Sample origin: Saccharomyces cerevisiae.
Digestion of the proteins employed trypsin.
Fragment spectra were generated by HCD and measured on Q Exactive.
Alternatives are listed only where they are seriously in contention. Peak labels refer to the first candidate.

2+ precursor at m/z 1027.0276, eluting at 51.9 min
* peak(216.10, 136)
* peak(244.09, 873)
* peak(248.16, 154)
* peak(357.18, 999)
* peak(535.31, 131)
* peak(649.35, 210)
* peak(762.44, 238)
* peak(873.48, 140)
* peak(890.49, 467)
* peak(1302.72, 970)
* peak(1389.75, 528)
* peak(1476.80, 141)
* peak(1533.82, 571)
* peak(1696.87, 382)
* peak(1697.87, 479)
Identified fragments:
248.16 → y2+ +TK
535.31 → y5+ +SSI
649.35 → y6+ +N
762.44 → y7+ +L
890.49 → y8+ +Q
1302.72 → y12+
1389.75 → y13+ +S
1476.80 → y14+ +S
1533.82 → y15+ +G
1696.87 → y16+ +Y
244.09 → b2+ +QD
357.18 → b3+ +I
216.10 → a2+
1697.87 → y16+ iso1
What it could be: {"QDIYGSSPTTIQLNSSITK": "confident, 99%"}
Formula: C88H145N23O33 | Precursor error: +1.5 ppm | Share of listed intensity explained: 98% | Protein: Nuclear division defective protein 1 (NDD1, Q08887)